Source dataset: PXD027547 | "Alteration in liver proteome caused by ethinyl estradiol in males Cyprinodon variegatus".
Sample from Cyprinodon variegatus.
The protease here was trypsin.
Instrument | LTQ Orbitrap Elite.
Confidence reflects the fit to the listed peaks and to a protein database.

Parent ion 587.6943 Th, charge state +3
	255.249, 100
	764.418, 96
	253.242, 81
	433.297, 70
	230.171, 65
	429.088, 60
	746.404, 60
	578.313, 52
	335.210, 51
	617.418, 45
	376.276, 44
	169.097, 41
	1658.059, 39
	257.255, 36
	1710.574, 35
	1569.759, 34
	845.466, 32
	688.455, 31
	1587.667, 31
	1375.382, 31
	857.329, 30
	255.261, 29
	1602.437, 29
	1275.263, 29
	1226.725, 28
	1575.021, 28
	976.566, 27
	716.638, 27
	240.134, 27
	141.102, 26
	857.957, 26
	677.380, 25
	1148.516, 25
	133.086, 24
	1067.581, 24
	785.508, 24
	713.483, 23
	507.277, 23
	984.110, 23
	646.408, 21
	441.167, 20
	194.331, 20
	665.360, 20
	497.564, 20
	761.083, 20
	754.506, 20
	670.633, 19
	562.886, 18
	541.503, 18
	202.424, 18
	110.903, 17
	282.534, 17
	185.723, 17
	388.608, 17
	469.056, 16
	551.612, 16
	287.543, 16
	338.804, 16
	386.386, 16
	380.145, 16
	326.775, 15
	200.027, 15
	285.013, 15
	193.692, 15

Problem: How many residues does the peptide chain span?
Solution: Length: 13 residues.

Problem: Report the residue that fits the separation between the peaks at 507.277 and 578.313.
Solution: The gap amounts to 71.036; the matching residue is alanine (A) at residue mass 71.037.

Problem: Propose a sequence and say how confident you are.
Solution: [TMT6plex]-YNAVSVLPAALGK[TMT6plex]
Confidence in the match: 99%
Alternative assignments: -

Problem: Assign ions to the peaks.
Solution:
764.42 → b5
433.30 → y2
230.17 → whole tag
746.40 → b5-H2O
578.31 → b3
617.42 → y4
376.28 → y1
845.47 → b6-H2O
688.46 → y5
976.57 → b7
240.13 → internal PAA
677.38 → b4
785.51 → y6
507.28 → b2

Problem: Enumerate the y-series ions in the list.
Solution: y1, y2, y4, y5 and y6.

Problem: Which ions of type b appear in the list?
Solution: b2, b3, b4, b5 and b7.

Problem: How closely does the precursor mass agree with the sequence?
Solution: Using the theoretical m/z of 587.6940, one obtains an error of +0.5 ppm.

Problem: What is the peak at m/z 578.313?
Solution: The ion b3 gives the peak at m/z 578.313; it corresponds to the first 3 residues (YNA), charge 1+.